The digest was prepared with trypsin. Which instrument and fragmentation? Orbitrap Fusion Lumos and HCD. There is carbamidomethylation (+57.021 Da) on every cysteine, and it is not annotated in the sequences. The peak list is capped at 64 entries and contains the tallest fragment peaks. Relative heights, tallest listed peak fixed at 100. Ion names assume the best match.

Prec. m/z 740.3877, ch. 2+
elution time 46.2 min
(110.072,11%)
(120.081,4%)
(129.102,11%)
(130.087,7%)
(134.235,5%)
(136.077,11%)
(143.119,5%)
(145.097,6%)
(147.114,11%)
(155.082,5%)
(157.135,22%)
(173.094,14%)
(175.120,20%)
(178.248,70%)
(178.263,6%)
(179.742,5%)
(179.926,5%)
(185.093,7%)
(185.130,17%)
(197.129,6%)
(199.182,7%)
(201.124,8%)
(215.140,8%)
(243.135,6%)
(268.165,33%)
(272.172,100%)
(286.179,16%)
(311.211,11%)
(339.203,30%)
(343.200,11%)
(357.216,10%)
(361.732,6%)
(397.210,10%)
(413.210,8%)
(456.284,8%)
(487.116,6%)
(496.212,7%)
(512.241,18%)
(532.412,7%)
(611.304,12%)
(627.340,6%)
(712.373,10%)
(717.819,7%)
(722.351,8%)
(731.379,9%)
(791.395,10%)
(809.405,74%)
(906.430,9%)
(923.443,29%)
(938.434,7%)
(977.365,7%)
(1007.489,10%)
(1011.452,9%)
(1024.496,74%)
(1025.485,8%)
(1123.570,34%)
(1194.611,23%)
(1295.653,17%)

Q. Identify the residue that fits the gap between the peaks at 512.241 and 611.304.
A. The step is 99.063; valine (V) has residue mass 99.068 and matches it.

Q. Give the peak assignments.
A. 147.11 [y1]; 397.21 [y3]; 512.24 [y4]; 611.30 [y5]; 809.41 [y7]; 923.44 [y8]; 1024.50 [y9]; 1123.57 [y10]; 1194.61 [y11]; 1295.65 [y12]; 185.13 [b2]; 286.18 [b3]; 357.22 [b4]; 456.28 [b5]; 129.10 [y1-H2O]; 130.09 [y1-NH3]; 791.40 [y7-H2O]; 906.43 [y8-NH3]; 1007.49 [y9-NH3]; 268.17 [b3-H2O]; 339.20 [b4-H2O]; 157.14 [a2]; 731.38 [prec-H2O++]; 145.10 [internal TA-CO]; 155.08 [internal TA-H2O]; 173.09 [internal TA]; 197.13 [internal LT-H2O]; 201.12 [internal VT]; 215.14 [internal LT]; 136.08 [imm. Y]

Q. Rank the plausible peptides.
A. ALTAVTNPTVN(+0.98)SYK
Match confidence: 99%

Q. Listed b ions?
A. b2, b3, b4 and b5.

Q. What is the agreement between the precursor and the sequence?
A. -0.6 ppm, based on a calculated m/z of 740.3881.